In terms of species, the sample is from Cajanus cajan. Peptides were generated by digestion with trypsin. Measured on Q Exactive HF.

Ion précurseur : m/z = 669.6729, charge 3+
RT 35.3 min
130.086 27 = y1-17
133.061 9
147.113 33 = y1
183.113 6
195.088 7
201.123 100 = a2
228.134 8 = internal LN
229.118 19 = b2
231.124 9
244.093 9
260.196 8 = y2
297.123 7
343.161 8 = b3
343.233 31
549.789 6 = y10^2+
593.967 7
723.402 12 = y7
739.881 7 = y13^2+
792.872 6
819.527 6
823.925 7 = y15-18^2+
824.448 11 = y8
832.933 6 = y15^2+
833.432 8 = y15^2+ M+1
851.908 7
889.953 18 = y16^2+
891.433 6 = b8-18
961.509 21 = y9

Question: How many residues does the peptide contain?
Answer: Number of residues: 18.

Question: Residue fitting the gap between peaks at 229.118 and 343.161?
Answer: Delta = 114.043; match: asparagine (N) (residue mass 114.043).

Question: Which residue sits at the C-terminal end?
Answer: K (lysine).

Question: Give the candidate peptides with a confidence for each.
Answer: DLNSVDKHHHTTGTGFIK
Probability correct: 0.99
Other candidates: none

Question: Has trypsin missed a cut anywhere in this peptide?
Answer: 1 left uncut: after K7.

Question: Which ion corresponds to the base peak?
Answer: m/z 201.123 = a2; the first 2 residues (DL), charge 1+, minus CO.

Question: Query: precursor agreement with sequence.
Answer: Compared with the calculated m/z (669.6729), the error amounts to -0.1 ppm.

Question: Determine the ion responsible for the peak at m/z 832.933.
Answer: m/z 832.933 is due to y15^2+, that is, the last 15 residues (SVDKHHHTTGTGFIK), charge 2+.